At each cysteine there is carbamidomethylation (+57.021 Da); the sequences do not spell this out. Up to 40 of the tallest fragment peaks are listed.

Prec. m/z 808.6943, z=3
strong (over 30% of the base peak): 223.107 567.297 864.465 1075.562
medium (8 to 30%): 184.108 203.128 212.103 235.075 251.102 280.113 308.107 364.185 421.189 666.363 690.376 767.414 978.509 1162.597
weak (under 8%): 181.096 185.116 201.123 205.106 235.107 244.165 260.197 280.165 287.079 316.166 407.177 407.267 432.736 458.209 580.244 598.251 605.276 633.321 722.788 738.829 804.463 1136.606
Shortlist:
1) SYLSM(+15.99)VGSCCTSPNPTVCFLK: high
Modified residues: oxidation on M5 | Monoisotopic mass: 2423.0630 Da | Error: -0.8 ppm | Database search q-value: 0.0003 | From protein: Vitamin D-binding protein (GC, Q3MHN5) | Taxon: Bos taurus | Precursor neutral mass: 2423.061 Da
Fragment annotation: 184.108 PN-CO internal; 201.123 LS internal; 212.103 PN internal; 223.107 a2; 235.075 SM(+15.99) internal; 251.102 b2; 260.197 y2; 280.113 CF-CO internal; 308.107 CF internal; 364.185 b3; 407.177 VCF internal; 407.267 y3; 421.189 CFL internal; 432.736 y7++; 458.209 PTVC internal; 567.297 y4; 580.244 b5-H2O; 598.251 b5; 605.276 PTVCF internal; 633.321 b6-CH4SO; 666.363 y5; 767.414 y6; 864.465 y7; 978.509 y8; 1075.562 y9; 1162.597 y10

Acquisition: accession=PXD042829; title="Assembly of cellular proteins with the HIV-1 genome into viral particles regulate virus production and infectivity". Source species: Homo sapiens. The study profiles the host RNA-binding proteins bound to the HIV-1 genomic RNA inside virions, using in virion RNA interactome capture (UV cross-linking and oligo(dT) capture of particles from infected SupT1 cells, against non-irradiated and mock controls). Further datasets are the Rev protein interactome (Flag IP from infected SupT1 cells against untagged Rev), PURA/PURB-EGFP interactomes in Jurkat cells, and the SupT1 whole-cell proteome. Experimental condition: strain: SupT1; material: Flag immunoprecipitate from cell lysate. The sample was digested using trypsin. What were the spectra measured on? Q Exactive. The peak lists were processed by MaxQuant, which moves fragments of known charge to their 1+ m/z.